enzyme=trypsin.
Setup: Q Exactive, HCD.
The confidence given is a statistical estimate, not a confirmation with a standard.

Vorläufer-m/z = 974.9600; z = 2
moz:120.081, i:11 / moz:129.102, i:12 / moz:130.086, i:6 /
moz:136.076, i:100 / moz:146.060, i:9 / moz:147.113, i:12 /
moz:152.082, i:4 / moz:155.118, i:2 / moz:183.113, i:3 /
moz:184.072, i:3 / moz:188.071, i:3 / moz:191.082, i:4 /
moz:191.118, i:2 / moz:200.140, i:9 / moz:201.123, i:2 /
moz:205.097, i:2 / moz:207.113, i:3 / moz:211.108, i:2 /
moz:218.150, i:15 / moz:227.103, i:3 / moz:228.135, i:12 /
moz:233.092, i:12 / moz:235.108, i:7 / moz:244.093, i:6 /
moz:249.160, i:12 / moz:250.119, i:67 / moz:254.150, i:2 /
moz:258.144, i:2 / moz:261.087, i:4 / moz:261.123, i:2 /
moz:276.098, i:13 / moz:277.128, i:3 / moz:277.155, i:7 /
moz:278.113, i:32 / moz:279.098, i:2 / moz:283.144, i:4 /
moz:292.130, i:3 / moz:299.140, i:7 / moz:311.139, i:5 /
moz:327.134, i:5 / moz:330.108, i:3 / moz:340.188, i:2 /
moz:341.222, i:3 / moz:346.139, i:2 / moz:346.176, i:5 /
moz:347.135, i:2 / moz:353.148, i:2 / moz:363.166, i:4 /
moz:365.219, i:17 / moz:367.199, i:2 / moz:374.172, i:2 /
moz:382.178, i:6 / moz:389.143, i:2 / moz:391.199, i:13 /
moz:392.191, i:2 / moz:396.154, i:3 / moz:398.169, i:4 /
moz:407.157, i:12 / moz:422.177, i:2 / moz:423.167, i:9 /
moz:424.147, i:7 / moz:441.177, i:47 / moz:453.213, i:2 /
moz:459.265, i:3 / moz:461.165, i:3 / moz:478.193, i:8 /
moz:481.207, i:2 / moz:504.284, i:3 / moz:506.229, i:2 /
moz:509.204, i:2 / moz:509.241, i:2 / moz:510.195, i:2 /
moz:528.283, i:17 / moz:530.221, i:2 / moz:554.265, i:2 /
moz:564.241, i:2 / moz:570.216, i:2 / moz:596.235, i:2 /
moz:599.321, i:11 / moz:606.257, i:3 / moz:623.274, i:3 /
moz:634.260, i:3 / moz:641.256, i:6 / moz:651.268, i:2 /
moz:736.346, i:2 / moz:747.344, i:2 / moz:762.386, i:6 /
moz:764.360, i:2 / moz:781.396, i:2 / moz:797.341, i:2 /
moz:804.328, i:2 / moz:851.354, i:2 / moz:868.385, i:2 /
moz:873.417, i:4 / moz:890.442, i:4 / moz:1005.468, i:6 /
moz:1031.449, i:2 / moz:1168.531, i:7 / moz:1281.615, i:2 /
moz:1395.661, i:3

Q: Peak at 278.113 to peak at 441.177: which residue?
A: Subtraction gives 163.064, which matches the residue mass of tyrosine (Y) (163.063).

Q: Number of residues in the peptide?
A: Number of residues: 15.

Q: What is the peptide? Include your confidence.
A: NYYLNLYDQYAYFAK 0.99

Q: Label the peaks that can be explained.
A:
136.076: immonium Y
250.119: a2
441.177: b3
278.113: b2
528.283: y4
365.219: y3
218.150: y2
391.199: internal YLN
407.157: internal YDQ
147.113: y1
129.102: y1-H2O
249.160: internal YL-CO
228.135: internal LN
120.081: immonium F
599.321: y5
200.140: y2-H2O
423.167: b3-H2O
478.193: internal DQYA
1168.531: y9
277.155: internal YL
299.140: internal YY-CO
424.147: b3-NH3
235.108: internal YA
130.086: y1-NH3
762.386: y6
244.093: internal DQ
1005.468: y8
382.178: internal AYF
327.134: internal YY
311.139: internal YF
890.442: y7
283.144: internal YF-CO
398.169: internal YAY
261.087: b2-NH3
363.166: internal QYA
873.417: y7-NH3
341.222: internal LNL
292.130: internal QY
1395.661: y11
207.113: internal YA-CO
504.284: internal YLNL
554.265: b4
453.213: internal AYFA
1281.615: y10
201.123: y2-NH3
506.229: internal NLYD
279.098: internal YD
781.396: b6
764.360: b6-NH3

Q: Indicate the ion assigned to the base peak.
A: m/z 136.076 is assigned as immonium Y, that is, the immonium ion of tyrosine.